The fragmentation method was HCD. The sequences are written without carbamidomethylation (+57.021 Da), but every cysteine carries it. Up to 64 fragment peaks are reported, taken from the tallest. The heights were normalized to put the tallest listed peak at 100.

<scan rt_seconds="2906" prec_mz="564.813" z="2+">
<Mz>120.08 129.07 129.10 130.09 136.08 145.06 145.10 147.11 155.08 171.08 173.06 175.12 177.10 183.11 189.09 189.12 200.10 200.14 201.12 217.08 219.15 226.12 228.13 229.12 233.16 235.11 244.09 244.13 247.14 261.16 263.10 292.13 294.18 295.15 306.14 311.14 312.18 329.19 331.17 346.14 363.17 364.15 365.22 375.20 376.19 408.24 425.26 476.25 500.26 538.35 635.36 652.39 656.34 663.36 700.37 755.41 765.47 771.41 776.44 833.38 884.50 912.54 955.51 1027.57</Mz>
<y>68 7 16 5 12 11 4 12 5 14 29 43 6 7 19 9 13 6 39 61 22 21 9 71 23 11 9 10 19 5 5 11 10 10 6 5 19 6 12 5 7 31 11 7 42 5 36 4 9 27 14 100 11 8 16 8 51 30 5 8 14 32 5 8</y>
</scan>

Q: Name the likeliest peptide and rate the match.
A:
  TDFINILHR, very strong

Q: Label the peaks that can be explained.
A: 175.12 -> y1+ | 312.18 -> y2+ | 425.26 -> y3+ | 538.35 -> y4+ | 652.39 -> y5+ | 765.47 -> y6+ | 912.54 -> y7+ | 1027.57 -> y8+ | 217.08 -> b2+ | 364.15 -> b3+ | 295.15 -> y2-NH3+ | 408.24 -> y3-NH3+ | 635.36 -> y5-NH3+ | 346.14 -> b3-H2O+ | 189.09 -> a2+ | 200.14 -> int IN-CO | 228.13 -> int IN | 233.16 -> int FI-CO | 235.11 -> int DF-CO | 261.16 -> int FI | 263.10 -> int DF | 375.20 -> int FIN | 376.19 -> int DFI | 120.08 -> imm(F)

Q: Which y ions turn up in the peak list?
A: y1, y2, y3, y4, y5, y6, y7 and y8.

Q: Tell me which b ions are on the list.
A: b2 and b3.

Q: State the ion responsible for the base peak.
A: The identity of the m/z 652.39 peak is y5+: the last 5 residues (NILHR), charge 1+.

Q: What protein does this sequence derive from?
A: 5'-AMP-activated protein kinase subunit gamma-1 (PRKAG1, P54619), residues 89 to 97 (not unique: other genes encoding it, 1).